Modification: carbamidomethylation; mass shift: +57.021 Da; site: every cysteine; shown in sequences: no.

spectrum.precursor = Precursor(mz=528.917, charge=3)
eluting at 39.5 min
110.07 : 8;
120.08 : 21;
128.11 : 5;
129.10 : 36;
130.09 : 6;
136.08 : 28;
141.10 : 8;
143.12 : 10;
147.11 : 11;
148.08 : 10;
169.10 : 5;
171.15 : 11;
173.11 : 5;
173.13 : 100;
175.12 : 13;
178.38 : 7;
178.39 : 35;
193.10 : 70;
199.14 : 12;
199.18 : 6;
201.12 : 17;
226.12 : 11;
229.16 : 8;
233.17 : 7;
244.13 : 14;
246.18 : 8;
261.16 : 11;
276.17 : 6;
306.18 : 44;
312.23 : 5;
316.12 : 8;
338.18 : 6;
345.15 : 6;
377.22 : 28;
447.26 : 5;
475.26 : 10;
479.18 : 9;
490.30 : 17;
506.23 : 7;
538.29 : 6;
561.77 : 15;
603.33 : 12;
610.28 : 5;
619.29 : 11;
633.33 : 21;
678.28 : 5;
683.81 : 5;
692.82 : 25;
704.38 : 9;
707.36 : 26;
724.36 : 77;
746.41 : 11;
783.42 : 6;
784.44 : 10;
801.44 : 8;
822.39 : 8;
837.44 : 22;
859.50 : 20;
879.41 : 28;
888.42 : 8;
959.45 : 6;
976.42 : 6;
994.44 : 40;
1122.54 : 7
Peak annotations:
120.08 imm F
173.13 a(2)+
175.12 y(1)+
201.12 b(2)+
276.17 y(2)+
377.22 y(3)+
490.30 y(4)+
506.23 int FDKD
561.77 y(10)++
610.28 y(11)-H2O++
619.29 y(11)++
683.81 y(12)-H2O++
692.82 y(12)++
707.36 y(6)+
822.39 y(7)+
879.41 y(8)+
976.42 y(9)-H2O+
994.44 y(9)+
1122.54 y(10)+
Hits:
* SLFDKDGDGCITTR | 99%
Elemental formula: C65H105N19O25S; Intensity explained: 37%; Backbone bonds with an ion: 11 of 13; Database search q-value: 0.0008; Protein's organism: Homo sapiens; Specificity: one end was not made by the enzyme

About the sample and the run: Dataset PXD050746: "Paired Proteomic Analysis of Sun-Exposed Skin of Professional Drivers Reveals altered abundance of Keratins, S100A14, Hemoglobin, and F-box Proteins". The sample was taken from Homo sapiens. The sample: material: facial skin (microdermabrasion sample). Proteolysis was carried out with trypsin. The instrument was Orbitrap Fusion Lumos, and the fragmentation method was HCD.